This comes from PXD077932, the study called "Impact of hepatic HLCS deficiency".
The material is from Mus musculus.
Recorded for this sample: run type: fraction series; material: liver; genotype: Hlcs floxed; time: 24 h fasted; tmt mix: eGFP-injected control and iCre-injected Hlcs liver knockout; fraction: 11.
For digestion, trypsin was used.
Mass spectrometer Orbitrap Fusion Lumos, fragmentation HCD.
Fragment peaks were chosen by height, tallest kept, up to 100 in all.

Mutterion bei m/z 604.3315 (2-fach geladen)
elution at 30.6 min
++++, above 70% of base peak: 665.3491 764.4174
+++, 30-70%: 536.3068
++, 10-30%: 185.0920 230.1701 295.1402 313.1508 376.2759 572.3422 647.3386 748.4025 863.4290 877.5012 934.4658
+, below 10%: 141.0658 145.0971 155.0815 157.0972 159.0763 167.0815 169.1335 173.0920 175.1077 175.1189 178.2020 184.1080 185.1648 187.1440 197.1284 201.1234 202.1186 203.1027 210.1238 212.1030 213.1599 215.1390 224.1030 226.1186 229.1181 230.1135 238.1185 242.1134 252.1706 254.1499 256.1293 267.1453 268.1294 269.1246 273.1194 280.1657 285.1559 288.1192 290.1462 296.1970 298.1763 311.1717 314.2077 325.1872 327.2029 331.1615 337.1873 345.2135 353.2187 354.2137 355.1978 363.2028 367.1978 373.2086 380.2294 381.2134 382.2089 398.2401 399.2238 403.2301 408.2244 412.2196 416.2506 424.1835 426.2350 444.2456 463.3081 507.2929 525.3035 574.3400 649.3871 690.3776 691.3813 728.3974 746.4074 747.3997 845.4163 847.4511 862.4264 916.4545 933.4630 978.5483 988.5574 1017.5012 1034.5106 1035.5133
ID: AGTTLVEC[Carbamidomethyl]K[TMT6plex] 99%
Theoretical neutral mass: 1206.6481 Da; Precursor error: +0.3 ppm; Source protein: Probable imidazolonepropionase (Amdhd1, Q9DBA8); Neutral mass: 1206.648 Da
Peak annotations: 141.0658 (internal GT-H2O), 159.0763 (internal GT), 175.1077 (internal TT-CO), 185.0920 (internal TT-H2O), 185.1648 (internal LV-CO), 187.1440 (internal TL-CO), 197.1284 (internal TL-H2O), 201.1234 (internal VE-CO), 202.1186 (a3), 203.1027 (internal TT), 212.1030 (b3-H2O), 213.1599 (internal LV), 215.1390 (internal TL), 229.1181 (internal VE), 230.1135 (b3), 230.1701 (cleaved tag), 296.1970 (internal TLV-H2O), 313.1508 (b4-H2O), 314.2077 (internal TLV), 331.1615 (b4), 373.2086 (internal GTTL), 376.2759 (y1), 416.2506 (a5), 426.2350 (b5-H2O), 444.2456 (b5), 525.3035 (b6-H2O), 536.3068 (y2), 647.3386 (y3-H2O), 665.3491 (y3), 746.4074 (y4-H2O), 764.4174 (y4), 877.5012 (y5), 978.5483 (y6)